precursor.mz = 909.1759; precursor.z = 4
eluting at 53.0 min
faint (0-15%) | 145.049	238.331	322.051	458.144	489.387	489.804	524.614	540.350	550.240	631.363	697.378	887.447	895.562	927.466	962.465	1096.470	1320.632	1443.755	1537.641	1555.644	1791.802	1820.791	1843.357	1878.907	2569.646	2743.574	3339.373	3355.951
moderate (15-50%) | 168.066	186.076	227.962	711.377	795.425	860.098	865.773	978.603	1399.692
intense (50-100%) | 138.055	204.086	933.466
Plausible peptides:
* [+229.1629]-DIYK[+229.1629]PGEC[+57.0215]PALSANASGC[+57.0215]AR with an N-glycan of about 1038 Da, composition not settled | 90%
Precursor neutral mass: 3632.674 Da
Peak annotations: {"138.055": "ox HexNAc fragment", "168.066": "ox HexNAc-2H2O", "186.076": "ox HexNAc-H2O", "204.086": "ox HexNAc", "489.804": "b4++", "550.240": "y5", "631.363": "b7++", "711.377": "b8++", "795.425": "b10++", "865.773": "Y0+++", "933.466": "Y1+++", "978.603": "b4", "1399.692": "Y1++"}

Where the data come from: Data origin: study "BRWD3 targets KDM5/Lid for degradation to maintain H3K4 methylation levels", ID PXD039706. The sample analysed here came from Drosophila melanogaster. Sample details: material: embryos; time: 18-24 h after egg laying; extract: anti-HA immunoprecipitation; mixed conditions: BRWD3-HA IP and Oregon-R control IP, 3 replicates each. Proteolysis: trypsin. Spectra were recorded on Orbitrap Fusion using HCD fragmentation.